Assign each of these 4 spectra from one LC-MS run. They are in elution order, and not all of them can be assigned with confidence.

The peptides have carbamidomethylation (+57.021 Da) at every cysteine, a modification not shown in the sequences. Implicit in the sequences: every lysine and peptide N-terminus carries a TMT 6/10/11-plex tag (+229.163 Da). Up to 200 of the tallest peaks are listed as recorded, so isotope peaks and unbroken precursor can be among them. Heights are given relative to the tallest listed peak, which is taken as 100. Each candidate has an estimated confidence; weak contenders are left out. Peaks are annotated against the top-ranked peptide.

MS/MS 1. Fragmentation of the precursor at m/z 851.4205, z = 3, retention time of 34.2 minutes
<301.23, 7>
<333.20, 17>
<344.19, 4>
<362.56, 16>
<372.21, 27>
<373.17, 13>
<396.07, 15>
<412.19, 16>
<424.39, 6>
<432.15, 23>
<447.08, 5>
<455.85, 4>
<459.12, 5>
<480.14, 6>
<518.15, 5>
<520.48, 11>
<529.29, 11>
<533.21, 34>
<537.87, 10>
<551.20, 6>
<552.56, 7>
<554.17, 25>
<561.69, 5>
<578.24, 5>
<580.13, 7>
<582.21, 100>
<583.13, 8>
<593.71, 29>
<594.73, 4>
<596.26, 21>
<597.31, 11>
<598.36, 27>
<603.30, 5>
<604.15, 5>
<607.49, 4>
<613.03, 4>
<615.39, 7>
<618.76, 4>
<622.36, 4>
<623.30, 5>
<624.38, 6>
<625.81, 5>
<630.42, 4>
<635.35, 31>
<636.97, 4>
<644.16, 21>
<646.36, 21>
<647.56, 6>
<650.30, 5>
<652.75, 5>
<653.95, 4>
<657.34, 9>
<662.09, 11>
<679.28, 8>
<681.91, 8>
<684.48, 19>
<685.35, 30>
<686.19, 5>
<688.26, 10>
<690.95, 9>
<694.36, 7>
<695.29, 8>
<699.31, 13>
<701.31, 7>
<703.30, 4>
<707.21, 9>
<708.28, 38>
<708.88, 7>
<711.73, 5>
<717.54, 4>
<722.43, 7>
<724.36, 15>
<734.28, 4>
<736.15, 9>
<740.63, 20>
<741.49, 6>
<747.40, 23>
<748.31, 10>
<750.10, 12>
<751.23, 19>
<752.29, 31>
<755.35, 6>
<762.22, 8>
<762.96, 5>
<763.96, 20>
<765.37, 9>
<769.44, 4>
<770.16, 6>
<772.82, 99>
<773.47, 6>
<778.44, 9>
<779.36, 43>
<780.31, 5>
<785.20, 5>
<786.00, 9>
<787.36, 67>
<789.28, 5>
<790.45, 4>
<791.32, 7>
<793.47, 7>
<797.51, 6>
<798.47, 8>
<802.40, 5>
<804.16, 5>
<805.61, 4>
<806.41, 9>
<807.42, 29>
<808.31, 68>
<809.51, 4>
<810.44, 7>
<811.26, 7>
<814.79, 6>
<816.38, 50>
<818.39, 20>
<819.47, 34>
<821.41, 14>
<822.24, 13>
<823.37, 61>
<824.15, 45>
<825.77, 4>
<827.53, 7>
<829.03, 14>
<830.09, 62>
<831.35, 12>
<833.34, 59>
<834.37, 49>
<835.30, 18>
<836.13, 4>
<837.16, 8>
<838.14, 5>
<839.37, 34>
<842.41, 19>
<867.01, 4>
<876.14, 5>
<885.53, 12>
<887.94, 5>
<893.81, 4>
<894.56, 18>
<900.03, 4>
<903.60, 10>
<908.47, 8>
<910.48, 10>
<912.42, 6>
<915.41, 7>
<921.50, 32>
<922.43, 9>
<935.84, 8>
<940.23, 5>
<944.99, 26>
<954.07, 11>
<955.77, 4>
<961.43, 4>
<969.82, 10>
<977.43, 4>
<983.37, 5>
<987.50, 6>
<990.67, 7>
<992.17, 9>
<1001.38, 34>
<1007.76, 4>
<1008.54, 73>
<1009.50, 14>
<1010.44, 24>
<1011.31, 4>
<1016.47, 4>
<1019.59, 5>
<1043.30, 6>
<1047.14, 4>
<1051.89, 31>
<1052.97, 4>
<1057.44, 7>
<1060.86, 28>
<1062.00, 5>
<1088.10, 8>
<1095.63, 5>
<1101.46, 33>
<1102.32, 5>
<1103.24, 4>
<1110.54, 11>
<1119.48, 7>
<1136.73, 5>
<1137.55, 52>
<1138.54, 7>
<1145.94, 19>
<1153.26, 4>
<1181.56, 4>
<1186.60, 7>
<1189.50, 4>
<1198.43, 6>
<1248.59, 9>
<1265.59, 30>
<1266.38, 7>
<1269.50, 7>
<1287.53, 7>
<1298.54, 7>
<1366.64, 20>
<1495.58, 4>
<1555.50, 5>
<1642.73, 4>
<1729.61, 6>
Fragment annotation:
301.23  b1
333.20  y3
412.19  b6++
432.15  y4
529.29  b8++
533.21  y5
593.71  b9++
596.26  b4
597.31  b4 13C
646.36  y6
647.56  y6 13C
708.28  b11++
724.36  b5
747.40  y7
763.96  b12-H2O++
772.82  b12++
806.41  b6-NH3
807.42  b13-H2O++
816.38  b13++
823.37  b6
894.56  b15-H2O++
903.60  b15++
910.48  b7
921.50  y9
922.43  y9 13C
944.99  b16-H2O++
954.07  b16++
1008.54  y10
1009.50  y10 13C
1010.44  b17++
1057.44  b8
1060.86  b18++
1101.46  b19-H2O++
1110.54  b19++
1137.55  y11
1138.54  y11 13C
1145.94  b20++
1186.60  b9
1189.50  b21++
1248.59  y12-NH3
1265.59  y12
1287.53  b10
1366.64  y13
1642.73  y15
Peptide matches:
- AGTHQVSM[+15.9949]ETQESSSTLTVASR - 99%
Backbone bonds with an ion: 18 of 21
Measured neutral mass: 2551.240 Da

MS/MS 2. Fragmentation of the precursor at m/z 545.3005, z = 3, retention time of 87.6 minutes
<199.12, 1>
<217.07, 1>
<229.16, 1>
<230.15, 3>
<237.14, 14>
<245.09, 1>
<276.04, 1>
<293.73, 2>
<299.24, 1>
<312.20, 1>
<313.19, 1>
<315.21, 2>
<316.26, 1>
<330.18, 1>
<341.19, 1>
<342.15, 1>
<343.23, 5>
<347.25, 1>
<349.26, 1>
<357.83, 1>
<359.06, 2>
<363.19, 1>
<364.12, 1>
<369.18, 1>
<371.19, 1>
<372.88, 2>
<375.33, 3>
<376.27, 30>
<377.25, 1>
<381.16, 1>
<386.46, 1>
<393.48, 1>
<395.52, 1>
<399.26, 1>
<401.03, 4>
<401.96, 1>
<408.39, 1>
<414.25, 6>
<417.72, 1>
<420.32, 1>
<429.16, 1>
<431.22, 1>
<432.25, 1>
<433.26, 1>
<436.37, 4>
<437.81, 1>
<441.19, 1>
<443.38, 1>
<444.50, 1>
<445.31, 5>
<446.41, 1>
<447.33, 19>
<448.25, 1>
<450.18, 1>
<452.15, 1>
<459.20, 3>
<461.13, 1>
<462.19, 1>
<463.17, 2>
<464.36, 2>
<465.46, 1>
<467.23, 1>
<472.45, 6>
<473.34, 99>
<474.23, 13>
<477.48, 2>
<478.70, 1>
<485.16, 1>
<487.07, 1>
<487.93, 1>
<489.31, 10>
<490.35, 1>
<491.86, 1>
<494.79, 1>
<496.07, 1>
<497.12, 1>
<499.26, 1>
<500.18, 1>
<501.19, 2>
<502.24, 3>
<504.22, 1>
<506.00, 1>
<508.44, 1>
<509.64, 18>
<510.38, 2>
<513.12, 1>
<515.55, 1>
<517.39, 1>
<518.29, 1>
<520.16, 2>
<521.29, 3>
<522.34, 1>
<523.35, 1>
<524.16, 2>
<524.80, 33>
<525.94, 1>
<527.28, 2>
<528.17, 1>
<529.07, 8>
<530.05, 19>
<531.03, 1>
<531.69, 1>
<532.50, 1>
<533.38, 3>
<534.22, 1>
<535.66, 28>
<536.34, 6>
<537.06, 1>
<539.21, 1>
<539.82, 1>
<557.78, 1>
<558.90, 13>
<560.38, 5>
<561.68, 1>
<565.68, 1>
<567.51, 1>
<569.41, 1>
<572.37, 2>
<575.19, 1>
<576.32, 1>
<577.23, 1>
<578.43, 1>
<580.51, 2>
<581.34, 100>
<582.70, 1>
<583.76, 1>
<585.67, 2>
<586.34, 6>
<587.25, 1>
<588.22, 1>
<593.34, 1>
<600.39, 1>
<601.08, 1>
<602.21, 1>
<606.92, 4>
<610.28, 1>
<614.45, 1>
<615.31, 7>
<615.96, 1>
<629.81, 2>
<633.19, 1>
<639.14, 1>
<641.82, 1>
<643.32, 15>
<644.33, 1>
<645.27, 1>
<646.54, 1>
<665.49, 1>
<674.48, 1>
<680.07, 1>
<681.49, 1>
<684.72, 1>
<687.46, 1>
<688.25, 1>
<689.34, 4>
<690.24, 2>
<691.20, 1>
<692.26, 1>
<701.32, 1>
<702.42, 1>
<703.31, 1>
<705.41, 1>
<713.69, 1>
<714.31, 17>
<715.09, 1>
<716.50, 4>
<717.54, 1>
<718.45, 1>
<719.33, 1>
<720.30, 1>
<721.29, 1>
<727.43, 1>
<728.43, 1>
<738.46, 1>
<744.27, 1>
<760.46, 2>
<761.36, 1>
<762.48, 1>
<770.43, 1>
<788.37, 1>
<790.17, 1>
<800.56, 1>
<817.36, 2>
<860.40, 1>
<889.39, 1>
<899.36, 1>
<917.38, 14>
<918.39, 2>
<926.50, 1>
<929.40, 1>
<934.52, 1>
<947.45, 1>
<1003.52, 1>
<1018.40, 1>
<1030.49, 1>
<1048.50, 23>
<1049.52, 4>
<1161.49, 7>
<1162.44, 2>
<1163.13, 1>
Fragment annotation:
237.14  y2++
343.23  b1
376.27  y1
377.25  y1 13C
459.20  b6++
473.34  y2
474.23  y2 13C
524.80  y7++ or b7++
581.34  b8++
629.81  b9++
917.38  b6
918.39  b6 13C
1048.50  y7 or b7
1161.49  b8
1162.44  b8 13C
Peptide matches:
- LQDDSEMLPK - 99%
Backbone bonds with an ion: 4 of 9
Measured neutral mass: 1632.880 Da

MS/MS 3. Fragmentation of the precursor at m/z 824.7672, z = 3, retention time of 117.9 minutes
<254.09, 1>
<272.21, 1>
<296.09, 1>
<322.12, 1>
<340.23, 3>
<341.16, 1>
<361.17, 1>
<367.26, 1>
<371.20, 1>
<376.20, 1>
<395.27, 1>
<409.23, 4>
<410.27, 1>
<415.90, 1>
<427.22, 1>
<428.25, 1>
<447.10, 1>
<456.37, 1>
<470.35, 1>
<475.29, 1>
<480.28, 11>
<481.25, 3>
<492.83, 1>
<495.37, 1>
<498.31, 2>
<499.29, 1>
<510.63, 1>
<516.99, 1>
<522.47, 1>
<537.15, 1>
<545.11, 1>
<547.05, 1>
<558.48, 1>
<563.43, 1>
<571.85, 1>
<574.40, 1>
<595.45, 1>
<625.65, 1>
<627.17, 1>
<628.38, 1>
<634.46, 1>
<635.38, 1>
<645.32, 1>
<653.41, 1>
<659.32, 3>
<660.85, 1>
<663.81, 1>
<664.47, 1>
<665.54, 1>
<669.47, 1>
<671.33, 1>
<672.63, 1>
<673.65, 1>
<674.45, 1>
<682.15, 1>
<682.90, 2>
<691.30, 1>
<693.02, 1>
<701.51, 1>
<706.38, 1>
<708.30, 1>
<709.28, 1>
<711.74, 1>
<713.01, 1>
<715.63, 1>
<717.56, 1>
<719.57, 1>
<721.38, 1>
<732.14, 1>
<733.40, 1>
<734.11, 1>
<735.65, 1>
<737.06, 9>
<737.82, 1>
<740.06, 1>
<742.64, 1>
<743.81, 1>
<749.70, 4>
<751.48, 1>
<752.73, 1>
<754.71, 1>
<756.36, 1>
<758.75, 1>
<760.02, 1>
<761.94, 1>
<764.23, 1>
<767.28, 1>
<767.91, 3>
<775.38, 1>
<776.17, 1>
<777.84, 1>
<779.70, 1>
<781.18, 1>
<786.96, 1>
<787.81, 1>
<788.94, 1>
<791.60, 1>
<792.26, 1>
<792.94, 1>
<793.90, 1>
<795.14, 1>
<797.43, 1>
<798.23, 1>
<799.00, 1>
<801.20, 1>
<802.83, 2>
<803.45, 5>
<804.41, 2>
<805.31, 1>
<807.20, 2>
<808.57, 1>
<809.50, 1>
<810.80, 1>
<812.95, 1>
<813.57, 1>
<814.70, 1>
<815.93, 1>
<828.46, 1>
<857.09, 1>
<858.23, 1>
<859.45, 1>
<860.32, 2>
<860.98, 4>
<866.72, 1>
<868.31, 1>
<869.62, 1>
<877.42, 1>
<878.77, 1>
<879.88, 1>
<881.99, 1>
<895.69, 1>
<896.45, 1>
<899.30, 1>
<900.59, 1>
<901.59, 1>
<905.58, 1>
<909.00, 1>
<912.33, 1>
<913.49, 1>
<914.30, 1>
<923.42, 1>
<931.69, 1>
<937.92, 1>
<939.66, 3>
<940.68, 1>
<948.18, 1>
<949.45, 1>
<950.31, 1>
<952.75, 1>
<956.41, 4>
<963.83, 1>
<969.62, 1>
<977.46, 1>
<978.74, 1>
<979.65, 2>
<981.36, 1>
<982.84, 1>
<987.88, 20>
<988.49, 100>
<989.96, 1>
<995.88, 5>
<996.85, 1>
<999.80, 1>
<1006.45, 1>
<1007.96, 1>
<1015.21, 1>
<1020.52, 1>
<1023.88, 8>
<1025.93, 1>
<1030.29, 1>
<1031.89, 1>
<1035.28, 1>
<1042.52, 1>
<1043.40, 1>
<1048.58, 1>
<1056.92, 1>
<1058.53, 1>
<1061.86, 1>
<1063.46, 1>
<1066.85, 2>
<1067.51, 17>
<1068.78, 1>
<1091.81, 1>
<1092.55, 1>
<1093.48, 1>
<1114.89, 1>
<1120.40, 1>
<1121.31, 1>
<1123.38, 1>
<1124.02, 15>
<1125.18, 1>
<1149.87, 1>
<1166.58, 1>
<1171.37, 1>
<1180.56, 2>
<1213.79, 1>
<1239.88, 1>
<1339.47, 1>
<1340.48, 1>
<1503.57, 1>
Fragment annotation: none
Peptide matches: no peptide assigned
Measured neutral mass: 2471.280 Da

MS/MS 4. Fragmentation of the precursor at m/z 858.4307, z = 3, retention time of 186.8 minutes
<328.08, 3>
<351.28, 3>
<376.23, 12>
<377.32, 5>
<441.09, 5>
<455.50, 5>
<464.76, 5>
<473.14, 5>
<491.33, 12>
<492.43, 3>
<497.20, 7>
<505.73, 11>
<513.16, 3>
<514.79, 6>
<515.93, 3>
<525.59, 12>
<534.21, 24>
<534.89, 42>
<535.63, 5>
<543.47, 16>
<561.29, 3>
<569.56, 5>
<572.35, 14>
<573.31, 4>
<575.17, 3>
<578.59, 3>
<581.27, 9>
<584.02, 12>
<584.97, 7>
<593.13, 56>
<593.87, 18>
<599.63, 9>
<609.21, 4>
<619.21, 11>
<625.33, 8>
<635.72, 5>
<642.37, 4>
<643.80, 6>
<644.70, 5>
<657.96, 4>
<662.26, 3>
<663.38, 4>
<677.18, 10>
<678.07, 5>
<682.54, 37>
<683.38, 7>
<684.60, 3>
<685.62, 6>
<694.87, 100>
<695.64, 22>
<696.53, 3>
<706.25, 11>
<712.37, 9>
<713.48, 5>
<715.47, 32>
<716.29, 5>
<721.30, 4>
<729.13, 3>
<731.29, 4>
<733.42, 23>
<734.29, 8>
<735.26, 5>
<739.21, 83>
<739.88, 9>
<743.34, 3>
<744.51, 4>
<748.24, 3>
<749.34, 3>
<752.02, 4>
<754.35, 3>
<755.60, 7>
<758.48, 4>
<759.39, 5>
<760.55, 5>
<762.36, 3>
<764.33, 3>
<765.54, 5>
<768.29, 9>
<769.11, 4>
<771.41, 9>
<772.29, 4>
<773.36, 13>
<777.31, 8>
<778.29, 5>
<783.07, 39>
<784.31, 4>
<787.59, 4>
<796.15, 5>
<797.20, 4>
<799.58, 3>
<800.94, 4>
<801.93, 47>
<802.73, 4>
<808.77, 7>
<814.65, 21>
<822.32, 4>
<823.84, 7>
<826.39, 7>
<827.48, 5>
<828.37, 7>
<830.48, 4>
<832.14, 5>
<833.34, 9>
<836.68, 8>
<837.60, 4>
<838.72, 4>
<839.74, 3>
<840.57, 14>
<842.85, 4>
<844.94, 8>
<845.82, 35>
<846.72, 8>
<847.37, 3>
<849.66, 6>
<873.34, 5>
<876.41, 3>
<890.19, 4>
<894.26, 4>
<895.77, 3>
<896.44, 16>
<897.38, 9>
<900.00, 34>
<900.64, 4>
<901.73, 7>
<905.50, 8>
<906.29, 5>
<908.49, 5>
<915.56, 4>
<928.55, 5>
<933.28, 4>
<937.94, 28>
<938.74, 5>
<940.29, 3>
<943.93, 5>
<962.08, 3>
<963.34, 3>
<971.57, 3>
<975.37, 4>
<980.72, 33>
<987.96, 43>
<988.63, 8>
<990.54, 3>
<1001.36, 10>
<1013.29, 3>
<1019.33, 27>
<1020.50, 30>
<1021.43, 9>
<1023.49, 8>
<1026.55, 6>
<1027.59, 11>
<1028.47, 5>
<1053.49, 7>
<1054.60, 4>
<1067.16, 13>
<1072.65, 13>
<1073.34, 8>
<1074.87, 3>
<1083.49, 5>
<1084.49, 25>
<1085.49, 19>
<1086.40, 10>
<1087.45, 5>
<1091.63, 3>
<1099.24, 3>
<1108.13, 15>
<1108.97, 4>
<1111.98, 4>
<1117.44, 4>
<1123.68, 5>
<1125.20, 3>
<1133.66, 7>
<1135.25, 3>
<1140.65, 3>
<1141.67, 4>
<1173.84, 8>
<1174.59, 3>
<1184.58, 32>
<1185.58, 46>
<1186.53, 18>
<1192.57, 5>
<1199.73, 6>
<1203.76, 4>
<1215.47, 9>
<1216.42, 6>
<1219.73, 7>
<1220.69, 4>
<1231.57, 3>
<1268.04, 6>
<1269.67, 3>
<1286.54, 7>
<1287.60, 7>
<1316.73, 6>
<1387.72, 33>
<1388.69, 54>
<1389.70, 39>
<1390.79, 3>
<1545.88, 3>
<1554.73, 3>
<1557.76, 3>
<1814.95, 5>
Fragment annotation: none
Peptide matches: not identified
Measured neutral mass: 2572.270 Da

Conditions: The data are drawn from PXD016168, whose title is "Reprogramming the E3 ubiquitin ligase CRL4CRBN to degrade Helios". The sample was obtained from Homo sapiens. Conditions of this sample: run type: fraction series; strain: Jurkat; material: cells; health: T-cell acute lymphoblastic leukemia cell line; time: 4 hours; tmt channels: vehicle (DMSO) x3, ALV1 1 µM, ALV2 1 µM; fraction: 5. Peptides were produced with trypsin as the protease. Instrument: Orbitrap Fusion Lumos; fragmentation: CID. MS2 resolution: low (0.5 m/z tolerance).